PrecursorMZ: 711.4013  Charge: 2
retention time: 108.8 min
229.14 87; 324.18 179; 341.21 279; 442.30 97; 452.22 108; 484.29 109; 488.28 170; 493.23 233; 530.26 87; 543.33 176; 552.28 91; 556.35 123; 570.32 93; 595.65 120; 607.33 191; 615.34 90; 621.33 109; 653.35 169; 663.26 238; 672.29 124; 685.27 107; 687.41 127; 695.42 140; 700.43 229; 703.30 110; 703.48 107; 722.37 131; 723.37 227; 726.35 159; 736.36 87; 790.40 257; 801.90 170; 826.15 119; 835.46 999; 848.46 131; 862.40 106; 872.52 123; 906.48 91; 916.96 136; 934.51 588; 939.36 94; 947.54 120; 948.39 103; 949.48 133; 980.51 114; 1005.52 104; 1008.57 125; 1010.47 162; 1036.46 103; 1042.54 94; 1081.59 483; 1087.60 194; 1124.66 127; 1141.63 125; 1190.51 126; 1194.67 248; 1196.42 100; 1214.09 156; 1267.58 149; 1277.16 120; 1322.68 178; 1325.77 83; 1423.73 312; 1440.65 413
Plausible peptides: {"NILFVITKPDVY": "confident"}
Modifications: none
Chemical formula: C69H108N14O18
Matched intensity: 33%
Backbone bonds with an ion: 7 of 11
Observed mass: 1420.788 Da
Fragment annotation:
341.21 → b3
442.30 → int VITK
488.28 → b4
493.23 → y4
570.32 → b5-17
621.33 → y5
700.43 → b6
722.37 → y6
835.46 → y7
934.51 → y8
1081.59 → y9
1194.67 → y10

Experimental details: The biological source of the sample is Homo sapiens. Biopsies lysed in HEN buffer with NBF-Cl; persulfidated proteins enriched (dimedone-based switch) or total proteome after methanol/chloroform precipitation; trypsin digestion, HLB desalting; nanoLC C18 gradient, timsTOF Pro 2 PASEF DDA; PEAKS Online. The sample: material: esophageal biopsy. enzyme=trypsin. Mass spectrometer used: timsTOF Pro 2.